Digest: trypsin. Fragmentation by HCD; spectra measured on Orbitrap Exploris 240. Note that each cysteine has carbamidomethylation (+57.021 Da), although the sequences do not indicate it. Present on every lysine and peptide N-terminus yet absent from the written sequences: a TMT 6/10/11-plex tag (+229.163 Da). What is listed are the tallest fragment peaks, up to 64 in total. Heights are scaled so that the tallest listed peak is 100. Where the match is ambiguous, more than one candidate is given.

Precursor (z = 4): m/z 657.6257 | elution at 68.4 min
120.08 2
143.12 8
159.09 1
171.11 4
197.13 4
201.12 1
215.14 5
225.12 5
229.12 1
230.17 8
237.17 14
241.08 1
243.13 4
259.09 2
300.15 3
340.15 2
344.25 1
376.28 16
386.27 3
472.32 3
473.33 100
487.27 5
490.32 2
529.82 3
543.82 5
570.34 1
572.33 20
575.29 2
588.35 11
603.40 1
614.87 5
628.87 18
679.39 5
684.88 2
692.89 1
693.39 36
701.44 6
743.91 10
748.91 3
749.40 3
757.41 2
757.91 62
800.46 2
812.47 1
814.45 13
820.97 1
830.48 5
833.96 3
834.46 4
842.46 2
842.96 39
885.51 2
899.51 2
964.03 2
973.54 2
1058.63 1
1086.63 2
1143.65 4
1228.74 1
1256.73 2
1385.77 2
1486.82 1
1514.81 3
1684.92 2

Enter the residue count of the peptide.
It has 19 residues.

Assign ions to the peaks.
y1 +K = 376.28, y2 +P = 473.33, y2²⁺ = 237.17, y3 +D = 588.35, y4 +L = 701.44, y5 +E = 830.48, b1 +R = 386.27, b6 = 973.54, b6²⁺ = 487.27, b7 +L = 1086.63, b7²⁺ = 543.82, b8 +G = 1143.65, b8²⁺ = 572.33, b9 +L = 1256.73, b9²⁺ = 628.87, b10 +E = 1385.77, b10²⁺ = 693.39, b11 +E = 1514.81, b11²⁺ = 757.91, b12²⁺ +L = 814.45, b13 +G = 1684.92, b13²⁺ = 842.96, b14²⁺ +I = 899.51, b15²⁺ +E = 964.03, y3-H2O = 570.34, y5-H2O = 812.47, b10-NH3²⁺ = 684.88, b11-H2O²⁺ = 748.91, b11-NH3²⁺ = 749.40, b13-H2O²⁺ = 833.96, b13-NH3²⁺ = 834.46, a7 = 1058.63, a9 = 1228.74, a11 = 1486.82, int(LG-CO) = 143.12, int(LG) = 171.11, int(LD-CO) = 201.12, int(LE-CO) = 215.14, int(LE-H2O) = 225.12, int(LD) = 229.12, int(EE-H2O) = 241.08, int(LE) = 243.13, int(EE) = 259.09, int(GLE) = 300.15, immonium F = 120.08, cleaved tag = 230.17

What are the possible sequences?
RPFTQNLGLEELGIELDPK (prob. 99%)

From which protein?
Dihydrolipoyl dehydrogenase, mitochondrial (Dld, O08749), residues 316 to 334.

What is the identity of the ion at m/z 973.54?
Peak m/z 973.54 -> b6: the first 6 residues (RPFTQN), charge 1+.